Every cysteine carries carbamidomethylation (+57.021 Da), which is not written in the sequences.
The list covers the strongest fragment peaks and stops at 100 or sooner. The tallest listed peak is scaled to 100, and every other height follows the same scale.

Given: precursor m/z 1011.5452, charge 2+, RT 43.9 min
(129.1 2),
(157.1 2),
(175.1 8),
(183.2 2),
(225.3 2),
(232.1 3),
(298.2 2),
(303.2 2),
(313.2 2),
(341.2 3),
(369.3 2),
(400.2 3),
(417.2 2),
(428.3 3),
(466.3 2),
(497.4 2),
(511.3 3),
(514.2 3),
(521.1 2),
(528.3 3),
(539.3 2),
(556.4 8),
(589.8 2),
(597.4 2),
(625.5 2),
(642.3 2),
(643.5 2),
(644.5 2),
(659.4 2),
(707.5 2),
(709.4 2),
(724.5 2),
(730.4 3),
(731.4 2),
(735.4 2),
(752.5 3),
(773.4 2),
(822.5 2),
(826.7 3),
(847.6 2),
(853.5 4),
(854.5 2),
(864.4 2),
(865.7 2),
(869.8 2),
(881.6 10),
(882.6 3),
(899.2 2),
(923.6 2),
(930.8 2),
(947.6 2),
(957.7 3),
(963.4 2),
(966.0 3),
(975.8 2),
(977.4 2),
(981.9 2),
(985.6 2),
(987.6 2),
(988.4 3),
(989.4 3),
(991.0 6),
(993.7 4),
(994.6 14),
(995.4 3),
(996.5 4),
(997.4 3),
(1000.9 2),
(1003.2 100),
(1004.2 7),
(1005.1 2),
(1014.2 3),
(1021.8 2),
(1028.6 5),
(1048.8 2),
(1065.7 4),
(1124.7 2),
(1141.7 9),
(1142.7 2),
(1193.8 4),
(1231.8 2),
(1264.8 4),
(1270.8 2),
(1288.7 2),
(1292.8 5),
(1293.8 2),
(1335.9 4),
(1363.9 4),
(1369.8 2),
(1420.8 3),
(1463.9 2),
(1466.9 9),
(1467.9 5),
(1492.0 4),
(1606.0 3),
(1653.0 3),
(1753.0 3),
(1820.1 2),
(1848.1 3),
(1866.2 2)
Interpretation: RLASQPVELAQVAGANNGAR (confident, 99%)
Theoretical neutral mass: 2021.0766 Da
Precursor error: -0.4 ppm
Intensity explained: 37%
Backbone bonds with an ion: 17 of 19
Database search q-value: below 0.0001
From protein: Apicomplexan specific, related protein (TGME49_223790, S8G5H2)
Protein's organism: Toxoplasma gondii
Identified fragments:
ion	m/z
y1	175.1
b3	341.2
b4	428.3
b5-NH3	539.3
b5	556.4
y7-NH3	642.3
y7	659.4
y8	730.4
y8 isotope	731.4
b7	752.5
a8	853.5
b8	881.6
b8 isotope	882.6
y10	957.7
b9	994.6
b9 isotope	995.4
y11	1028.6
b10-NH3	1048.8
b10	1065.7
y12	1141.7
y12 isotope	1142.7
b11	1193.8
b12	1292.8
b12 isotope	1293.8
a13	1335.9
b13	1363.9
y14	1369.8
b14	1420.8
y15	1466.9
y15 isotope	1467.9
b15	1492.0
b16	1606.0
y18	1753.0
y19	1866.2

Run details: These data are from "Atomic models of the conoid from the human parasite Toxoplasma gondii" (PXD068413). organism=Toxoplasma gondii. The proteins had been digested by trypsin. The mass spectrometer used for acquisition was Orbitrap Eclipse. Fragment m/z values are accurate only to about 0.5.